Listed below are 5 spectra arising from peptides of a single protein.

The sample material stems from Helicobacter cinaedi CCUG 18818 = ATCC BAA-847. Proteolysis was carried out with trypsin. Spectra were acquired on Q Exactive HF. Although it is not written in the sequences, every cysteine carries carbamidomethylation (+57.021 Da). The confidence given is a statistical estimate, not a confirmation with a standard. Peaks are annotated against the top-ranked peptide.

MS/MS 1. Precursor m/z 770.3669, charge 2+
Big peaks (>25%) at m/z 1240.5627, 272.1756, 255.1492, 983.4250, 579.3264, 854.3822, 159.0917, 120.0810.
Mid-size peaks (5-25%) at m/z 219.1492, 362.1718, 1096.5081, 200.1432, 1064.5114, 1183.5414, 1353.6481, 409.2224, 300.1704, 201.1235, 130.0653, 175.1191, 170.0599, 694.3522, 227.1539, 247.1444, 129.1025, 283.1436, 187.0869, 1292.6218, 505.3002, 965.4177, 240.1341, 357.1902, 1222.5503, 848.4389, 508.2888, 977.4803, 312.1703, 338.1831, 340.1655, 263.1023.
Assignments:
- 175.12: y1 +R
- 338.18: y2 +Y
- 409.22: y3 +A
- 508.29: y4 +V
- 579.33: y5 +A
- 694.35: y6 +D
- 854.38: y7 +C
- 983.43: y8 +E
- 1096.51: y9 +L
- 1183.54: y10 +S
- 1240.56: y11 +G
- 1353.65: y12 +L
- 300.17: b2 +WL
- 357.19: b3 +G
- 965.42: y8-18
- 1222.55: y11-18
- 272.18: a2
- 201.12: int(SL)
- 159.09: W immonium
Ranking: {"WLGSLECDAVAYR": "very high, 99%"}
Another precursor seems to contribute: VFDLSEDEVSSIAK, charge 2, m/z 769.88; its peaks: b2 247.14, b3 362.17, y5 505.30, y8 848.44, y9 977.48, y10 1064.51, y12 1292.62

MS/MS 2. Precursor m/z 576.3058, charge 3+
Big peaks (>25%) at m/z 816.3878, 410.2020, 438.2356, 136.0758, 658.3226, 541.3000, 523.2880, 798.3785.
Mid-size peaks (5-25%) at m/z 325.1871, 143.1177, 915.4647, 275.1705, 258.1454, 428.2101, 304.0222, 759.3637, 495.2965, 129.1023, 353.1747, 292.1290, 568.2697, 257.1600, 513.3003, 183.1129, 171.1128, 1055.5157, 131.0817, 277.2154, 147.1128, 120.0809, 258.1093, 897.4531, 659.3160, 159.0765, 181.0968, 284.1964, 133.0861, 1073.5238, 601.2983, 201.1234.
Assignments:
- 147.11: y1 +K
- 275.17: y2 +Q
- 438.24: y3 +Y
- 601.30: y4 +Y
- 658.32: y5 +G
- 759.36: y6 +T
- 816.39: y7 +G
- 915.46: y8 +V
- 1073.52: y10 +SA
- 258.11: b3 +EGA
- 428.21: b5 +LG
- 541.30: b6 +I
- 129.10: y1-18
- 257.16: y2-18
- 258.15: y2-17
- 798.38: y7-18
- 897.45: y8-18
- 1055.52: y10-18
- 410.20: b5-18
- 523.29: b6-18
- 159.08: a2
- 513.30: a6
- 143.12: int(LG-28)
- 171.11: int(LG)
- 183.11: int(IS-18)
- 201.12: int(IS)
- 284.20: int(LGI)
- 292.13: int(YQ)
- 136.08: Y immonium
Ranking: {"EGALGIISAVGTGYYQK": "very high, 99%"}

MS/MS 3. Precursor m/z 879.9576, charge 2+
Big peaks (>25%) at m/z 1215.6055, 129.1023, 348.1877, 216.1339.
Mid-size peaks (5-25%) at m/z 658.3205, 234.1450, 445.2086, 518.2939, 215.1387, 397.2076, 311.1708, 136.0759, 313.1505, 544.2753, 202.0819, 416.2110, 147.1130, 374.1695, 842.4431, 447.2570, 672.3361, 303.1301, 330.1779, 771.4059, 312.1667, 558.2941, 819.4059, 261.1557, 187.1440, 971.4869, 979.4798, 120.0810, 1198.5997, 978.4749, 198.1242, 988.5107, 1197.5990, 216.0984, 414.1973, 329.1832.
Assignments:
- 147.11: y1 +K
- 234.15: y2 +S
- 397.21: y3 +Y
- 544.28: y4 +F
- 658.32: y5 +N
- 771.41: y6 +I
- 842.44: y7 +A
- 971.49: y8 +E
- 1215.61: y10 +PF
- 215.14: b2 +IT
- 329.18: b3 +N
- 416.21: b4 +S
- 988.51: b9
- 129.10: y1-18
- 216.13: y2-18
- 1197.60: y10-18
- 311.17: b3-18
- 1198.60: b11-17
- 187.14: a2
- 202.08: int(NS)
- 216.10: int(TN)
- 303.13: int(TNS)
- 312.17: int(NSK-18)
- 330.18: int(NSK)
- 374.17: int(PFE)
- 445.21: int(PFEA)
- 558.29: int(PFEAI)
- 672.34: int(PFEAIN)
- 120.08: F immonium
- 136.08: Y immonium
Ranking: {"ITNSKPFEAINFYSK": "very high, 99%"}

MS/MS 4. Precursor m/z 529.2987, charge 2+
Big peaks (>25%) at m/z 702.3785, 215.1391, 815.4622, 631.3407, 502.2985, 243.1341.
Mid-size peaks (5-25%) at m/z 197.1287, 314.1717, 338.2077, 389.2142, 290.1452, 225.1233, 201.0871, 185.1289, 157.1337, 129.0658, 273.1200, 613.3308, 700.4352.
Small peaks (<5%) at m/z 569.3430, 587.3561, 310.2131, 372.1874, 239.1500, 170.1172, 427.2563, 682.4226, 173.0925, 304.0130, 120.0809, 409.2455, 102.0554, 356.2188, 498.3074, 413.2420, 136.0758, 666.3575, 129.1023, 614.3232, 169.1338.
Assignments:
- 290.15: y2 +RD
- 389.21: y3 +V
- 502.30: y4 +L
- 631.34: y5 +E
- 702.38: y6 +A
- 815.46: y7 +I
- 243.13: b2 +EI
- 356.22: b3 +I
- 427.26: b4 +A
- 273.12: y2-17
- 372.19: y3-17
- 613.33: y5-18
- 225.12: b2-18
- 338.21: b3-18
- 409.25: b4-18
- 102.06: a1
- 215.14: a2
- 157.13: int(IA-28)
- 173.09: int(AE-28)
- 185.13: int(IA)
- 201.09: int(AE)
- 314.17: int(IAE)
- 413.24: int(AELV)
- 498.31: int(ELVR)
Ranking: {"EIIAELVRD": "very high, 99%"}

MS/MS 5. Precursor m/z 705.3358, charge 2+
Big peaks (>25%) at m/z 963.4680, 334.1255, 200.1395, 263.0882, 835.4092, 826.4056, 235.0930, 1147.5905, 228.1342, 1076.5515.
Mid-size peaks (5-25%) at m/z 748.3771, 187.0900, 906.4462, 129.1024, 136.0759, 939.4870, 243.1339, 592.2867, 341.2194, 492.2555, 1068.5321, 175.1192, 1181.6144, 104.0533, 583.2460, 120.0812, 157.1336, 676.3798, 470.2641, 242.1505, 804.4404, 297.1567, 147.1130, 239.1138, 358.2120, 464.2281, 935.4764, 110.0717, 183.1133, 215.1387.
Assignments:
- 175.12: y1 +R
- 464.23: y4 +MGT
- 592.29: y5 +Q
- 748.38: y7 +GV
- 835.41: y8 +S
- 906.45: y9 +A
- 963.47: y10 +G
- 1076.55: y11 +L
- 1147.59: y12 +A
- 263.09: b2 +MM
- 334.13: b3 +A
- 235.09: a2
- 242.15: int(ALG)
- 104.05: M immonium
Ranking: {"MMALGASGVQMGTR": "very high, 99%"}
Another precursor seems to contribute: NILELPNEQNPK, charge 2, m/z 704.88; its peaks: y1 147.11, b2 228.13, b3 341.22, b4 470.26, y7 826.41, y8 939.49, y9 1068.53, y10 1181.61

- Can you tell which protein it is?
  2-nitropropane dioxygenase (npd, A0AAI8ML33).

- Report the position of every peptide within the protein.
  EGALGIISAVGTGYYQK (38-54), ITNSKPFEAINFYSK (61-75), MMALGASGVQMGTR (229-242), WLGSLECDAVAYR (243-255), EIIAELVRD (353-361).

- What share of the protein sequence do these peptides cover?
  68 of its 361 residues (19%).